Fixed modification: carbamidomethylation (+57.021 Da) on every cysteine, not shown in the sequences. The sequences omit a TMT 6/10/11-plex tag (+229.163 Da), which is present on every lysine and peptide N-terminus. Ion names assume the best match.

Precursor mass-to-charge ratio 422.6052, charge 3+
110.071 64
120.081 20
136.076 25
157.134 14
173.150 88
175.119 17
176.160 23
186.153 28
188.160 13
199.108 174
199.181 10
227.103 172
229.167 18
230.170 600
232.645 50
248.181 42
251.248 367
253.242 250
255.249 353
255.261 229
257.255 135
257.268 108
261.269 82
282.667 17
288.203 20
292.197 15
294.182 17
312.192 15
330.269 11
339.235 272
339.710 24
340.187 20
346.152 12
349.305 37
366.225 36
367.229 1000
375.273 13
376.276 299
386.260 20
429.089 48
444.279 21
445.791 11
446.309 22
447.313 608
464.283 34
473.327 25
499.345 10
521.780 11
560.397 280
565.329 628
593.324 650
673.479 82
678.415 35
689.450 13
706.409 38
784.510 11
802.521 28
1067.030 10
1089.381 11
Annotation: 376.276: y(1), 447.313: y(2), 560.397: y(3), 673.479: y(4), 802.521: y(5), 367.229: b(1), 464.283: b(2), 232.645: b(2)++, 593.324: b(3), 706.409: b(4), 784.510: y(5)-H2O, 339.235: a(1), 565.329: a(3), 678.415: a(4), 199.108: internal PE-CO, 227.103: internal PE, 340.187: internal PEI, 110.071: imm H, 230.170: tag ion
First choice: HPEILAK
Reliability: 65%
Runners-up: HPELLAK [30%]
Neutral mass: 1264.794 Da

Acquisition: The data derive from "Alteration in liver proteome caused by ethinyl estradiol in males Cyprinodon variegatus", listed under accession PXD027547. The sample was sourced from Cyprinodon variegatus. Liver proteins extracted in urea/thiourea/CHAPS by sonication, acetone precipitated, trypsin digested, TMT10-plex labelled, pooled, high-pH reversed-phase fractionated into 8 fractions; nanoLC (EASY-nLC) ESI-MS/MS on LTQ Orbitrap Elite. Recorded for this sample: run type: fraction series; material: liver; sex: male; TMT mix: 5 ethinyl estradiol 100 ng/L pools and 5 solvent control (DMSO) pools; time: 7 days exposure. The proteins underwent trypsin digestion. Mass spectrometer used: LTQ Orbitrap Elite.